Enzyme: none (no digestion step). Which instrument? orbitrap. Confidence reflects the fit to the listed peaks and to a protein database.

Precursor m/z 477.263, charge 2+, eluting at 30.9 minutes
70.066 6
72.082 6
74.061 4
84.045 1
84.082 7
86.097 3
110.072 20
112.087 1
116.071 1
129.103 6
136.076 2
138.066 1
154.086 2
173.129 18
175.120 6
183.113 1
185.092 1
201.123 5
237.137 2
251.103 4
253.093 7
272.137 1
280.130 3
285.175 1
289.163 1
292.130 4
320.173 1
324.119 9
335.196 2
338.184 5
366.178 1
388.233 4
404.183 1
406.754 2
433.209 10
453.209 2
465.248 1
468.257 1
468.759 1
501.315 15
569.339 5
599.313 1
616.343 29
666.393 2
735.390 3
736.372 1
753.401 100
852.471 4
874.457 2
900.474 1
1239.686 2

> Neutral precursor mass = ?
952.511 Da [(m/z − 1.00728) × 2].

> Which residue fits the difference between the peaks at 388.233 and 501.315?
Observed 113.082, residue mass 113.084, matched to leucine or isoleucine (L/I).

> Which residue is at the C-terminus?
Arginine, symbol R.

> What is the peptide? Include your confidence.
- TVHDIVNR	confident, 99%

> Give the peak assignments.
Imm-V 72.08
a1 74.06
Imm-L/I 86.10
Imm-H 110.07
Imm-R-17 112.09
a2 173.13
y1 175.12
b2-18 183.11
b2 201.12
VH internal 237.14
HD internal 253.09
y2-17 272.14
y2 289.16
b3-18 320.17
b3 338.18
HDI internal 366.18
y3 388.23
b4 453.21
VHDI internal 465.25
precursor-18^2+ 468.26
y4 501.32
y5-17 599.31
y5 616.34
y6-18 735.39
y6-17 736.37
y6 753.40
y7 852.47